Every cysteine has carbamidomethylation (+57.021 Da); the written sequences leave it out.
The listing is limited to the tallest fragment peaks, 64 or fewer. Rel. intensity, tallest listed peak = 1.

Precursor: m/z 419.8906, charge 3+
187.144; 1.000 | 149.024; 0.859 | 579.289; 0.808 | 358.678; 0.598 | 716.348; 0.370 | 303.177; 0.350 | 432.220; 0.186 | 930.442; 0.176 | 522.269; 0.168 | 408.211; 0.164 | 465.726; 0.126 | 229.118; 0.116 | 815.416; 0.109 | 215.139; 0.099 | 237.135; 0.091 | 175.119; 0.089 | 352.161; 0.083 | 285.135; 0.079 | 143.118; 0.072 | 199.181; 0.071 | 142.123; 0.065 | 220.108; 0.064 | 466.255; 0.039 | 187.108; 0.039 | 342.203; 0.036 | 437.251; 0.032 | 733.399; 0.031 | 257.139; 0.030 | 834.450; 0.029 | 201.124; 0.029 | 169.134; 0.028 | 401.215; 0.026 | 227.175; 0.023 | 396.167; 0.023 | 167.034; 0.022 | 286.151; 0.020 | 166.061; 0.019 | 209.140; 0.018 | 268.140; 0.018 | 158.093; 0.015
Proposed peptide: TLIDVHFEQR
Reliability: near certain, 99%
PTMs: none
Molecular formula: C56H88N16O17
Share of listed intensity explained: 78%
Bond coverage: 8 of 9
Taxon: Mus musculus
Specificity: one end was not made by the enzyme
Order not shown by the fragments: T1-L2
Ions assigned:
175.12,y1
303.18,y2
432.22,y3
579.29,y4
716.35,y5
358.68,y5++
815.42,y6
408.21,y6++
930.44,y7
465.73,y7++
522.27,y8++
215.14,b2
158.09,y1-NH3
286.15,y2-NH3
187.14,a2
199.18,internal LI-CO
201.12,internal ID-CO
209.14,internal VH-CO
227.18,internal LI
229.12,internal ID
237.14,internal VH
257.14,internal HF-CO
285.14,internal HF
342.20,internal LID
352.16,internal DVH

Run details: The analysed material came from Mus musculus. The study examines homozygous knock-in mice carrying the myofibrillar myopathy-associated filamin C p.W2711X truncation to uncover mechanisms of sarcomeric lesion formation. Type I and type II fibers were laser-microdissected from soleus muscle of homozygous and wild-type mice and compared by label-free spectral-counting proteomics. Proteins were digested with trypsin. Run on Q Exactive.